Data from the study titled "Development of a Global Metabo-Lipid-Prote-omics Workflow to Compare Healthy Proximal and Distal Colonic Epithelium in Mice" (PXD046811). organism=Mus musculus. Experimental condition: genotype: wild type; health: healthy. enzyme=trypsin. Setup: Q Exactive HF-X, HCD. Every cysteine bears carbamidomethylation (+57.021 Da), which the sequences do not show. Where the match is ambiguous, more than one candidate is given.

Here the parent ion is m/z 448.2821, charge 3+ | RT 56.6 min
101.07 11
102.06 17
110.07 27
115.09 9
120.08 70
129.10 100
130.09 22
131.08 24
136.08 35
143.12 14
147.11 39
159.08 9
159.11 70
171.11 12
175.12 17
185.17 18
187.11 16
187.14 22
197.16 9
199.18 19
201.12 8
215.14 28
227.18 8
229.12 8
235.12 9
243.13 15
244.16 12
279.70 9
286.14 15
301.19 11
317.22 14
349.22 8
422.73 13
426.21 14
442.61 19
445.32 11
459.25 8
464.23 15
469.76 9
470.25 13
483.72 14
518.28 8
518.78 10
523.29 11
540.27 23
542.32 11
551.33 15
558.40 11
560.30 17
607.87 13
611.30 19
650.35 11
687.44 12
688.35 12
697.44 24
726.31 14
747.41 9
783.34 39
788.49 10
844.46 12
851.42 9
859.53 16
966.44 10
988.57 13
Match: KLLEATELKGIK, 99%
Mods: none
Theoretical neutral mass: 1341.8232 Da
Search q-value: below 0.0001
Residues whose order the peaks leave open: none
Ion assignments: 102.06 imm E; 129.10 y1-H2O; 130.09 y1-NH3; 147.11 y1; 159.11 y3(2+); 279.70 y5(2+); 317.22 y3; 442.61 prec-NH3(3+); 445.32 y4; 542.32 b10(2+); 551.33 y10(2+); 558.40 y5; 607.87 y11(2+); 687.44 y6; 788.49 y7; 859.53 y8; 988.57 y9